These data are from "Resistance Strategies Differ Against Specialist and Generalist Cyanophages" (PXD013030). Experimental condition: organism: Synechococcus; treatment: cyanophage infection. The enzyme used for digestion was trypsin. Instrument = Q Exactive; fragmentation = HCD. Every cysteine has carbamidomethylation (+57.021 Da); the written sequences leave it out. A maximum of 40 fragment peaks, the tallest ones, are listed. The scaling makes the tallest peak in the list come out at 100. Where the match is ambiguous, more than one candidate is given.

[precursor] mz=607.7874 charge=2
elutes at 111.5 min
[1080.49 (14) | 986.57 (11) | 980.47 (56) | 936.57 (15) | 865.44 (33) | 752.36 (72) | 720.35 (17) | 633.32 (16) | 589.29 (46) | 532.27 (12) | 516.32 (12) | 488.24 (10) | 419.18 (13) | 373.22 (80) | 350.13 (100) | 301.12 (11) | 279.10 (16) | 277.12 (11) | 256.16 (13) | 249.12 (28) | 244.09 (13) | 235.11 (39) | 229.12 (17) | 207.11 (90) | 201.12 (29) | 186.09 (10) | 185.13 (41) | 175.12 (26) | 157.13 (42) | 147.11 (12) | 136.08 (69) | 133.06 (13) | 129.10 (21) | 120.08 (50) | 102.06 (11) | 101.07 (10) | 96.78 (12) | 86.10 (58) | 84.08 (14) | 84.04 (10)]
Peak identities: {"y1": 175.12, "y3": 373.22, "y4": 488.24, "y5": 589.29, "y6": 752.36, "y7": 865.44, "y8": 980.47, "b2": 235.11, "b3": 350.13, "a2": 207.11, "internal DL-CO": 201.12, "internal DL": 229.12, "internal YD": 279.10, "Imm-L/I": 86.10, "Imm-Y": 136.08}
Proposed peptide: AYDLYTDPTR
Estimated confidence: very strong
Theoretical neutral mass: 1213.5615 Da
Matched intensity: 63%
Neutral mass: 1213.560 Da
Order not shown by the fragments: A1-Y2, P8-T9